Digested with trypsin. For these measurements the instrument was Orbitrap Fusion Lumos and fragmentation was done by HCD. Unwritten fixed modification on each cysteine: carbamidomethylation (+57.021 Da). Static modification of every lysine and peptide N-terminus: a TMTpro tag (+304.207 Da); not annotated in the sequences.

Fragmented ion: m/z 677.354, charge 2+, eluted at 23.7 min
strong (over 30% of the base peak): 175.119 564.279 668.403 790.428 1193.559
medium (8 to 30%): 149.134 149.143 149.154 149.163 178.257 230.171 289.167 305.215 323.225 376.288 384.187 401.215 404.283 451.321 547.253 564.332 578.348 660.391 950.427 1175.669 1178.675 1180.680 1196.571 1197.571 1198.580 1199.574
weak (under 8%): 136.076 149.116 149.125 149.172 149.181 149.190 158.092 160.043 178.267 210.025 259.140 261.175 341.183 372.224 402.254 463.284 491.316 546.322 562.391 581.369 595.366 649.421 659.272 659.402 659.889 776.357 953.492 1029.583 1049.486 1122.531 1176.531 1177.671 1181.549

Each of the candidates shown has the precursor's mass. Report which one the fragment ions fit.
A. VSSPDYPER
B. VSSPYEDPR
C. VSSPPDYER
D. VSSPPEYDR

Final answer: A, VSSPDYPER. b and y ions with a match: 10 for A, 6 for B, 6 for C and 6 for D.

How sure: 99%
Ion assignments:
* 175.119 = y(1)
* 401.215 = y(3)
* 564.279 = y(4)
* 776.357 = y(6)
* 950.427 = y(8)
* 404.283 = b(1)
* 491.316 = b(2)
* 578.348 = b(3)
* 790.428 = b(5)
* 953.492 = b(6)
* 158.092 = y(1)-NH3
* 384.187 = y(3)-NH3
* 547.253 = y(4)-NH3
* 376.288 = a(1)
* 136.076 = Y immonium
* 305.215 = tag ion